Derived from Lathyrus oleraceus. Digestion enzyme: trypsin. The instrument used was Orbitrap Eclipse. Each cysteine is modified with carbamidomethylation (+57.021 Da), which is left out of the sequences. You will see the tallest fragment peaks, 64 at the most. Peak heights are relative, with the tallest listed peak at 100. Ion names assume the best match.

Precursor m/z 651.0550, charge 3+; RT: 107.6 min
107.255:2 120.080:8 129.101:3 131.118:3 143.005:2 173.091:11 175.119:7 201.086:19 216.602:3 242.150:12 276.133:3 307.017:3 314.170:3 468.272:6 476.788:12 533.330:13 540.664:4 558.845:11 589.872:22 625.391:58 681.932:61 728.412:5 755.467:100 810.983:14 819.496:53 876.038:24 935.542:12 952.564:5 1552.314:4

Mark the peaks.
175.12 (y1 +R), 952.56 (y8), 476.79 (y8^2), 533.33 (y9^2 +L), 589.87 (y10^2 +L), 625.39 (y11^2 +A), 681.93 (y12^2 +L), 755.47 (y13^2 +F), 819.50 (y14^2 +Q), 876.04 (y15^2 +L), 201.09 (b2 +AE), 314.17 (b3 +L), 935.54 (y8-17), 468.27 (y8-17^2), 810.98 (y14-17^2), 173.09 (a2), 242.15 (internal LQ), 276.13 (internal QF), 120.08 (immonium F)

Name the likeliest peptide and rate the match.
1. AELQFLALLPTLRPNVR (99%)

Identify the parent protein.
NAD(P)H-quinone oxidoreductase subunit N, chloroplastic (KIW84_054178, A0A9D4WTQ9, Pisum sativum), residues 198 to 214.

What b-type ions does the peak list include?
b2 and b3.

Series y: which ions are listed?
y1, y8, y9, y10, y11, y12, y13, y14 and y15.

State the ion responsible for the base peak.
m/z 755.467 is due to y13^2, that is, the last 13 residues (FLALLPTLRPNVR), charge 2+.